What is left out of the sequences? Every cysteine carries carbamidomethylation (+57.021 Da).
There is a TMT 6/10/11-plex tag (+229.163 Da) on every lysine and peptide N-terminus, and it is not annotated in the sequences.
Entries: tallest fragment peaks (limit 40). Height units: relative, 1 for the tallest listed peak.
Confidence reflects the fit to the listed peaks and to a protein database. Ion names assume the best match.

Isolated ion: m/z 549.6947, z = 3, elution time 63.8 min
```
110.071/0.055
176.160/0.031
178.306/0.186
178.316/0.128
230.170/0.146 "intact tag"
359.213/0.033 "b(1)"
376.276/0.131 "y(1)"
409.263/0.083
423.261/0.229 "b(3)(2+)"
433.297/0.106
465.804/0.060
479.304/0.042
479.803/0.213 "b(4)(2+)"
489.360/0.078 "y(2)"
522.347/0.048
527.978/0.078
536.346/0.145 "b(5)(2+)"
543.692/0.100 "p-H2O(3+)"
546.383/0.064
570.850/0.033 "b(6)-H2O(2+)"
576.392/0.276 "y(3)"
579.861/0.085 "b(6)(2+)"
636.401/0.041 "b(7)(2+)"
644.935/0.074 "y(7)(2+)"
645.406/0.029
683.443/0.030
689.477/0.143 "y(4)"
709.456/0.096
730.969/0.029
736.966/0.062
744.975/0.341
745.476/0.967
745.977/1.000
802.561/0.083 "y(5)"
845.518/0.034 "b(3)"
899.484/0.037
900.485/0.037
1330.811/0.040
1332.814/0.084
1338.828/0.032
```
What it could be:
1) EKELISLK: 99%
Modifications: only the fixed ones
Elemental formula: C67[13C]12H138N13[15N]3O20
Monoisotopic mass: 1646.0587 Da
Backbone bonds with an ion: 6 of 7
Source protein: Large ribosomal subunit protein uL30y (RPL7B, P60040)
Location: 59-66

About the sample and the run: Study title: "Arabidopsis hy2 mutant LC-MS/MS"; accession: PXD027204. Sample source (organism): Arabidopsis thaliana. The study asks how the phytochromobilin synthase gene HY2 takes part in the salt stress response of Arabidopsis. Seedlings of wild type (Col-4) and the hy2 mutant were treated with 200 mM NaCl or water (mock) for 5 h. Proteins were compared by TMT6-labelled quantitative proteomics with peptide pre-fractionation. Enzyme used for proteolysis: trypsin. Note that the data were acquired on Orbitrap Fusion Lumos with HCD fragmentation.